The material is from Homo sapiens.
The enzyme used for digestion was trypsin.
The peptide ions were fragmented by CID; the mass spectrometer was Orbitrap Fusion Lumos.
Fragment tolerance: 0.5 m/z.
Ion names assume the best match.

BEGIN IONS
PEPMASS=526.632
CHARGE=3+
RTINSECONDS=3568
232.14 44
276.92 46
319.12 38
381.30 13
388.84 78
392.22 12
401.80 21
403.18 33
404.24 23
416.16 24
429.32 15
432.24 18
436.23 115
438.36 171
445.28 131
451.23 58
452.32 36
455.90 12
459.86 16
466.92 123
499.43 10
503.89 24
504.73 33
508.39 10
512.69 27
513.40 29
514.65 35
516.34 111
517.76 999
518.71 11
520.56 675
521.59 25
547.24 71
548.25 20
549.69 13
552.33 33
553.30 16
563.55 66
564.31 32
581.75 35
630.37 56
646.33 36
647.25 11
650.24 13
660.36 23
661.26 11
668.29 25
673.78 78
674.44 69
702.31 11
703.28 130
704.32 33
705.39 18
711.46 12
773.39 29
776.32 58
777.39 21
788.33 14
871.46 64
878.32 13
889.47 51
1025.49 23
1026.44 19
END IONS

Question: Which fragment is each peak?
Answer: y2+ 232.14; y3+ 319.12; y5+ 547.24; y6+ 646.33; y7+ 703.28; y8++ 401.80; b5+ 776.32; b6++ 438.36; b7++ 466.92; b8++ 516.34; b10++ 630.37; prec-H2O+++ 520.56; y6+ M+1 647.25; y7+ M+1 704.32; b5+ M+1 777.39

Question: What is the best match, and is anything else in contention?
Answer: [TMTpro]-ISAEAVGVDISGR
How sure: confident

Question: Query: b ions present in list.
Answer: b5, b6, b7, b8 and b10.

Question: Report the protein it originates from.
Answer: Centrosomal protein of 44 kDa (CEP44, Q9C0F1), residues 151 to 163.

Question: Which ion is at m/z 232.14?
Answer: m/z 232.14 corresponds to y2+, i.e. the last 2 residues (GR), charge 1+.